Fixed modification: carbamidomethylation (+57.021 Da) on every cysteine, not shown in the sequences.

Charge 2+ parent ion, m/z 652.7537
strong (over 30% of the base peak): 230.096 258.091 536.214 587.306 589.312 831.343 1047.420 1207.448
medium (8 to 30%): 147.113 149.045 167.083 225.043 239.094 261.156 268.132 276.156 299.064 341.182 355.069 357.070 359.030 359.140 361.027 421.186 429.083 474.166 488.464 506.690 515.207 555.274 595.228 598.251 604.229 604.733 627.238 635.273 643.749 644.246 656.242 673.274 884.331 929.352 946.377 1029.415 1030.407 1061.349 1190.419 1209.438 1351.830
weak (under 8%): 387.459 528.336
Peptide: PCTDGTHDCNK
Probability: 0.99
Close rivals: none found
Mods: only the fixed ones
Theoretical neutral mass: 1303.4921 Da
Share of listed intensity explained: 62%
Organism: Mus musculus
Termini: one end was not made by the enzyme
Residues whose order the peaks leave open: G5-T6
Peak assignments: b2 at 258.09, a2 at 230.10, y9 at 1047.42, y7 at 831.34, y10 at 1207.45, y4 at 536.21, y10²⁺ isotope at 604.73, y10²⁺ at 604.23, y8 at 946.38, y5 at 673.27, p-NH3²⁺ at 644.25, y3 at 421.19, y5-NH3 at 656.24, b4 at 474.17, y1 at 147.11, b3 at 359.14, p-H2O²⁺ at 643.75, b8 at 884.33, y2 at 261.16, y10-NH3 at 1190.42, y9-H2O at 1029.42, y9-H2O²⁺ at 515.21, y8-NH3 at 929.35, y10-H2O²⁺ at 595.23

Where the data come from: organism=Mus musculus. Sample conditions: genotype: wild type; material: platelet releasate; treatment: thrombin 0.5 U/ml; time: 5 min; sex: male. The protein sample was treated with trypsin for digestion. How were the spectra acquired? On Q Exactive HF, using HCD.